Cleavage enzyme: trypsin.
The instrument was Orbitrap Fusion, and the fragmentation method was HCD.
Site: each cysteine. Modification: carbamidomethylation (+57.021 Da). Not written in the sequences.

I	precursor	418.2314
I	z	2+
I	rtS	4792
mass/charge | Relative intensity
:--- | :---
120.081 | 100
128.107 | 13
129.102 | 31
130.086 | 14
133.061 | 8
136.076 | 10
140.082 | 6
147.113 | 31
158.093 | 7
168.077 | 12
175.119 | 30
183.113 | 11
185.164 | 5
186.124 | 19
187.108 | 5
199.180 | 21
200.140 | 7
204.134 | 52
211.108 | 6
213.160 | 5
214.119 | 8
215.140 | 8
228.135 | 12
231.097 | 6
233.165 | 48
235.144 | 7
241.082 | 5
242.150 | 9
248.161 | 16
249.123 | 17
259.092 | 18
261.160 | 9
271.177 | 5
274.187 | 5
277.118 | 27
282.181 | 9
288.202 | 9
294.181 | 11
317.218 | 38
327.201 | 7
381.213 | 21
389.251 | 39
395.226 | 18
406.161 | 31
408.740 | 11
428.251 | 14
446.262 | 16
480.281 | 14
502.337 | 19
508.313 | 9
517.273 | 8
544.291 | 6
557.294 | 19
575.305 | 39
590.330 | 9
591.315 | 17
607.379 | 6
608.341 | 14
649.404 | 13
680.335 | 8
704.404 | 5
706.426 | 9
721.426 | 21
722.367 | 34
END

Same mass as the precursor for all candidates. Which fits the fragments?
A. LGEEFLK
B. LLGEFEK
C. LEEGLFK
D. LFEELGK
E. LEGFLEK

Option D.

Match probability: 99%
Peaks accounted for: {"y1": 147.113, "y2": 204.134, "y3": 317.218, "y4": 446.262, "y5": 575.305, "y6": 722.367, "b2": 261.160, "y1-H2O": 129.102, "y1-NH3": 130.086, "y2-H2O": 186.124, "y2-NH3": 187.108, "y4-H2O": 428.251, "y5-H2O": 557.294, "a2": 233.165, "internal FEE": 406.161, "immonium F": 120.081}
Likely interfering peptide: ILQVSFK [z=2] - y2 294.181, y3 381.213, y4 480.281, y5 608.341, y6 721.426